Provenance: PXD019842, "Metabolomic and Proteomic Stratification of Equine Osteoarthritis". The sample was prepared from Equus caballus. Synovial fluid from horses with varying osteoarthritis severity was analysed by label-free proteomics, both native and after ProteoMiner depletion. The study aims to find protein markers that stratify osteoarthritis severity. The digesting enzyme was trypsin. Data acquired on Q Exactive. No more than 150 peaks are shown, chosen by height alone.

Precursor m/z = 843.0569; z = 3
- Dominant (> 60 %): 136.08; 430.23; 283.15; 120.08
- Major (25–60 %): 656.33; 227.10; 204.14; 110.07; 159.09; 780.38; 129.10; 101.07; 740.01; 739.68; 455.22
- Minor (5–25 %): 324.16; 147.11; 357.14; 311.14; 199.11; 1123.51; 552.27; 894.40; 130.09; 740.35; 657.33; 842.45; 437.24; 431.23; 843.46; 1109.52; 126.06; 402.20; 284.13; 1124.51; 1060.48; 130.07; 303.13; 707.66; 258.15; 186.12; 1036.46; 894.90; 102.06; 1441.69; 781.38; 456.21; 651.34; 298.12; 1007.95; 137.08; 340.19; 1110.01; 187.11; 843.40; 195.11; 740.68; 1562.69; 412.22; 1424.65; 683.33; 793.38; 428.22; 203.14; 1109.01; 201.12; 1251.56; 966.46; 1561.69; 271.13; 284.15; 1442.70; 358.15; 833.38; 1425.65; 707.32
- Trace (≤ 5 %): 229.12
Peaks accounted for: 147.11 (y1 +K) | 204.14 (y2 +G) | 430.23 (y4 +PE) | 656.33 (y6 +PE) | 793.38 (y7 +H) | 1036.46 (y9 +NE) | 1123.51 (y10 +S) | 1251.56 (y11 +Q) | 833.38 (y14 2+ +VEW) | 1060.48 (y18 2+) | 707.32 (y18 3+) | 1109.01 (y19 2+ +P) | 739.68 (y19 3+) | 311.14 (b2 +FY) | 129.10 (y1-H2O) | 130.09 (y1-NH3) | 186.12 (y2-H2O) | 187.11 (y2-NH3) | 412.22 (y4-H2O) | 283.15 (a2) | 195.11 (int. PP) | 199.11 (int. PE-CO) | 201.12 (int. ID-CO) | 227.10 (int. PE) | 229.12 (int. ID) | 284.13 (int. PEG) | 324.16 (int. PPE) | 340.19 (int. PEI) | 437.24 (int. PPEI) | 455.22 (int. PEID) | 552.27 (int. PPEID) | 651.34 (int. PPEIDV) | 683.33 (int. PEIDVE) | 101.07 (immonium Q) | 102.06 (immonium E) | 110.07 (immonium H) | 120.08 (immonium F) | 136.08 (immonium Y) | 159.09 (immonium W) | 137.08 (immonium Y isotope) | 284.15 (a2 isotope) | 431.23 (y4 isotope) | 657.33 (y6 isotope) | 707.66 (y18 3+ isotope) | 740.01 (y19 3+ isotope) | 740.35 (y19 3+ 2nd isotope) | 740.68 (y19 3+ 3rd isotope) | 1109.52 (y19 2+ isotope) | 1110.01 (y19 2+ 2nd isotope) | 1124.51 (y10 isotope)
Suggested sequence: FYPPEIDVEWQSNEHPEPEGK [99%]
Modified residues: none; Formula: C115H159N27O38; Theoretical neutral mass: 2526.1339 Da; Intensity explained: 79%; Backbone bonds with an ion: 11 of 20; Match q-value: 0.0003; Source protein: Immunoglobulin heavy constant mu (IGHM, H9GZQ9); Position in protein: 379-399; Neutral mass: 2526.149 Da; Order not fixed by the main ion series: F1-Y2, P4-D7, V8-W10, N13-E14, P16-E17, P18-E19